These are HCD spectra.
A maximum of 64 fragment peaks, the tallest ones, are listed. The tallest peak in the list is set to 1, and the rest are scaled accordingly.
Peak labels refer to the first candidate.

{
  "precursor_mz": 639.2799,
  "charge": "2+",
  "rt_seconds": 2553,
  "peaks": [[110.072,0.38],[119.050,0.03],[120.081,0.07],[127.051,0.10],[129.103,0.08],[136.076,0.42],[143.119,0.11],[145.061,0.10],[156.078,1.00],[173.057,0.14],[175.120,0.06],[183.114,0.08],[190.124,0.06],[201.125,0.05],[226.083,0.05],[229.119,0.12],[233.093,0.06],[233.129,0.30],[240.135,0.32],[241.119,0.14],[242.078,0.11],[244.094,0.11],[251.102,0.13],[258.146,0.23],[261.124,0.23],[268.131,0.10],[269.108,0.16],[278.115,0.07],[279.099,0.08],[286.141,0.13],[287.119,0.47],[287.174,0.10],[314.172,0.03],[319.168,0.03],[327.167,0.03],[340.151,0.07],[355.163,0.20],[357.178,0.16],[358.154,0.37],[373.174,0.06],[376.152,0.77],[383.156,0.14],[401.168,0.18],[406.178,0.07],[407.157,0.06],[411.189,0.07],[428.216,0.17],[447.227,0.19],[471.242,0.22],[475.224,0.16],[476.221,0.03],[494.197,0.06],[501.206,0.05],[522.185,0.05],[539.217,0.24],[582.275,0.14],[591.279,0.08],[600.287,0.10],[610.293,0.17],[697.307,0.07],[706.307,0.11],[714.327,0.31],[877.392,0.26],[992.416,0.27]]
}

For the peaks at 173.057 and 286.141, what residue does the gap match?
Between the peaks lies a gap of 113.084, matching leucine or isoleucine (L/I), for which the residue mass is 113.084.

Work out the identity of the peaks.
y1 156.08, y2 287.12, y3 358.15, y4 471.24, y5 600.29, y6 714.33, y7 877.39, y8 992.42, b2 173.06, b3 286.14, b4 401.17, y2-H2O 269.11, y5-H2O 582.28, y6-NH3 697.31, b3-H2O 268.13, b4-H2O 383.16, a2 145.06, a3 258.15, a4 373.17, internal LD-CO 201.13, internal NE-H2O 226.08, internal LD 229.12, internal NE 244.09, internal DY-CO 251.10, internal YN 278.12, internal DY 279.10, internal ELA 314.17, internal NEL 357.18, internal YNE 407.16, internal NELA 428.22, internal DYNE 522.19, imm(H) 110.07, imm(Y) 136.08

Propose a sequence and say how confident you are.
#1 N[Deamidated]GLDYNELAMH (confident)